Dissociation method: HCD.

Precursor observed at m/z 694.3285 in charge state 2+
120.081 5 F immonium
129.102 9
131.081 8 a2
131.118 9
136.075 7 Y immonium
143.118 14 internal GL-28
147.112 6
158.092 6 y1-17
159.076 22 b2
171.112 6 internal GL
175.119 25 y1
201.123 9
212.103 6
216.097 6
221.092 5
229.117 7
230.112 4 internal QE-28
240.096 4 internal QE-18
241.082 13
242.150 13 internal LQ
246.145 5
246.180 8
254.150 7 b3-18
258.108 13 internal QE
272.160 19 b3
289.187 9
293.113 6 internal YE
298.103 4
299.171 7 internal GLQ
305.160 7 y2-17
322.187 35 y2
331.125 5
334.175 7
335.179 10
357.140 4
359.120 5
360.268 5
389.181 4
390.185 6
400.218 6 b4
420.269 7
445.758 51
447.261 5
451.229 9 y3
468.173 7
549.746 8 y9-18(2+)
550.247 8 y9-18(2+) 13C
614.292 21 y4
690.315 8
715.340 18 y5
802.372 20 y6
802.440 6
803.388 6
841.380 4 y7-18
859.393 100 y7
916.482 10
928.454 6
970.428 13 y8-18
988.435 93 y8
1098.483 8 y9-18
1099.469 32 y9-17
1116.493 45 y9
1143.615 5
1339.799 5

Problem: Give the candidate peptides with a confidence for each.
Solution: TGLQEGSTYEFR (confidence 0.99)

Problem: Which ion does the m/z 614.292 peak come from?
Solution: The signal at m/z 614.292 is annotated y4: the last 4 residues (YEFR), charge 1+.